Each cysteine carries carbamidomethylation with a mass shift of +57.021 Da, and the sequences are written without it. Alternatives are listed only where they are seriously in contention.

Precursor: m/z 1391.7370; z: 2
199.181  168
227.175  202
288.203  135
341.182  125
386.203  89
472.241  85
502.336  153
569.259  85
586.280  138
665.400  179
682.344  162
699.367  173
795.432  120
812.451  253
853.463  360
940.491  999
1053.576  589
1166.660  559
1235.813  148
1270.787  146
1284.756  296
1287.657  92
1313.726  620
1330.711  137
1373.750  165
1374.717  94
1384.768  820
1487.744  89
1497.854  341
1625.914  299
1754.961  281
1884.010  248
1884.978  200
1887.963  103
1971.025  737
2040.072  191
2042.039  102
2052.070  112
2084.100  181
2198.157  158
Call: LIAESANLSEEQLAFLISGMYTLLR
Reliability: near certain, 99%
Chemical formula: C125H204N30O39S
Theoretical neutral mass: 2781.4623 Da
Measured neutral mass: 2781.459 Da
Order not fixed by the main ion series: A3-A6, G19-M20, T22-L23, L24-R25
Annotated peaks: y8 at 940.491 | y12 at 1384.768 | y17 at 1971.025 | y11 at 1313.726 | y9 at 1053.576 | y10 at 1166.660 | y7 at 853.463 | y13 at 1497.854 | y14 at 1625.914 | y15 at 1754.961 | b8 at 812.451 | y16 at 1884.010 | b2 at 227.175 | y18 at 2084.100 | y5 at 665.400 | b7 at 699.367 | a2 at 199.181 | b7-NH3 at 682.344 | y19 at 2198.157 | y4 at 502.336 | y2 at 288.203 | b8-NH3 at 795.432 | internal SANL at 386.203

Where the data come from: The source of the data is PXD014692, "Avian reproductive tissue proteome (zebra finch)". The sample under study is from Taeniopygia guttata. Sample details: run type: fraction series; extract: RIPA buffer protein extract, SDS-PAGE in-gel tryptic digest. The protease here was trypsin. Fragmentation: HCD; instrument: Q Exactive.